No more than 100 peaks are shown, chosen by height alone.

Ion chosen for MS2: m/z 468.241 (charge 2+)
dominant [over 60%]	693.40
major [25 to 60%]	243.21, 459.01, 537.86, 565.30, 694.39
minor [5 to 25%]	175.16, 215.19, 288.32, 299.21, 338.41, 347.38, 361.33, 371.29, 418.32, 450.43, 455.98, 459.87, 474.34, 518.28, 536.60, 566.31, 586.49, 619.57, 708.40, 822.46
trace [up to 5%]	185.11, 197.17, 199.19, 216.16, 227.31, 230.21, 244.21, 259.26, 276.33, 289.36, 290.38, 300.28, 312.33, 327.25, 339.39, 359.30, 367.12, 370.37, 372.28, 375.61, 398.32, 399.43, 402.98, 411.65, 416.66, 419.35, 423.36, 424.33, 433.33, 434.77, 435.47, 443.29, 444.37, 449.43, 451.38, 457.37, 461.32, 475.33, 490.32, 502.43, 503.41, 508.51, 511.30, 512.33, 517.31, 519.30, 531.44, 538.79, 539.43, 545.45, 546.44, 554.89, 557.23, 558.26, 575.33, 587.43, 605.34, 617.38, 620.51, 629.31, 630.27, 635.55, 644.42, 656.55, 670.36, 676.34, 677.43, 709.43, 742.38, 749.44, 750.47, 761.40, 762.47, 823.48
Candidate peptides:
#1 LEQFGWR (very strong)
Explained intensity: 58%
Bonds covered: 6 of 6
Observed mass: 934.467 Da
Residues whose order the peaks leave open: none
Fragment ions:
y1	175.16
a2	215.19
b2	243.21
y5++	347.38
y2	361.33
b3	371.29
b3 iso1	372.28
y3	418.32
y3 iso1	419.35
p-H2O++	459.01
a4	490.32
b4	518.28
b4 iso1	519.30
b5-H2O	557.23
y4	565.30
y4 iso1	566.31
b5	575.33
y5-NH3	676.34
y5-NH3 iso1	677.43
y5	693.40
y5 iso1	694.39
b6	761.40
b6 iso1	762.47
y6	822.46
y6 iso1	823.48

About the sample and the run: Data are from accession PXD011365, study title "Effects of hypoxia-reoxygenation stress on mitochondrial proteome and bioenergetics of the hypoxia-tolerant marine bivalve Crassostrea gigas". Sample: Magallana gigas. Sample conditions: material: gill mitochondria; extract: phosphoprotein-enriched mitochondrial proteins. Protein digestion was performed with trypsin. Fragment masses are of low resolution, good to about 0.5 m/z.